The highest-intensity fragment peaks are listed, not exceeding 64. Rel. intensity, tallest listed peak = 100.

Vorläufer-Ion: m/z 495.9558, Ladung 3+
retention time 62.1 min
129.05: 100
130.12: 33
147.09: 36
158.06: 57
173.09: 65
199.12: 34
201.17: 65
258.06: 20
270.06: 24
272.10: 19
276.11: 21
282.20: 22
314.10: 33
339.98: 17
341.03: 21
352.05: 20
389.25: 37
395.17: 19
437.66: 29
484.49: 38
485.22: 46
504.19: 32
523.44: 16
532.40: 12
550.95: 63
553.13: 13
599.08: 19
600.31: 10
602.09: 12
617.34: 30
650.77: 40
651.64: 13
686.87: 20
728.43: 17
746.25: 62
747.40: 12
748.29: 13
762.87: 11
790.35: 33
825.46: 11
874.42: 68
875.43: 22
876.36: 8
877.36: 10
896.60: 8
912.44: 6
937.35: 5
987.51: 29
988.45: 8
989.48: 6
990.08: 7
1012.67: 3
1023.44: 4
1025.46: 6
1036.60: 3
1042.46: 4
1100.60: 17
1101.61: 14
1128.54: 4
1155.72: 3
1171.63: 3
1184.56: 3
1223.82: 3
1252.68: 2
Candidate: NASILLKELDLEK (prob. 99%)
Modified residues: none | Elemental formula: C66H116N16O22 | Mass error: +0.4 ppm | Explained intensity: 50% | Observed mass: 1484.846 Da | Order not shown by the fragments: S3-I4
Fragment matches:
129.05: 100 (y1-H2O)
130.12: 33 (?)
147.09: 36 (y1)
158.06: 57 (a2)
173.09: 65 (?)
199.12: 34 (?)
201.17: 65 (?)
258.06: 20 (y2-H2O)
270.06: 24 (?)
272.10: 19 (?)
276.11: 21 (y2)
282.20: 22 (?)
314.10: 33 (?)
339.98: 17 (?)
341.03: 21 (?)
352.05: 20 (?)
389.25: 37 (y3)
395.17: 19 (?)
437.66: 29 (y7 2+)
484.49: 38 (?)
485.22: 46 (?)
504.19: 32 (y4)
523.44: 16 (?)
532.40: 12 (?)
550.95: 63 (y9 2+)
553.13: 13 (?)
599.08: 19 (?)
600.31: 10 (?)
602.09: 12 (?)
617.34: 30 (y5)
650.77: 40 (y11 2+)
651.64: 13 (?)
686.87: 20 (y12 2+)
728.43: 17 (?)
746.25: 62 (y6)
747.40: 12 (y6 isotope)
748.29: 13 (?)
762.87: 11 (?)
790.35: 33 (?)
825.46: 11 (?)
874.42: 68 (y7)
875.43: 22 (y7 isotope)
876.36: 8 (?)
877.36: 10 (?)
896.60: 8 (?)
912.44: 6 (?)
937.35: 5 (?)
987.51: 29 (y8)
988.45: 8 (y8 isotope)
989.48: 6 (?)
990.08: 7 (?)
1012.67: 3 (?)
1023.44: 4 (?)
1025.46: 6 (?)
1036.60: 3 (?)
1042.46: 4 (?)
1100.60: 17 (y9)
1101.61: 14 (y9 isotope)
1128.54: 4 (?)
1155.72: 3 (?)
1171.63: 3 (?)
1184.56: 3 (?)
1223.82: 3 (?)
1252.68: 2 (?)

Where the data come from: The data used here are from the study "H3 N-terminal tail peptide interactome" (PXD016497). The biological source of the sample is Xenopus laevis. Sample details: material: egg extract; extract: biotinylated H3.3 N-terminal tail peptide pull-down, streptavidin beads. The enzyme used for digestion was trypsin. The fragmentation method was HCD, and the measurements were made on Orbitrap Fusion. Fragments were measured at unit resolution, so match them within 0.5 m/z.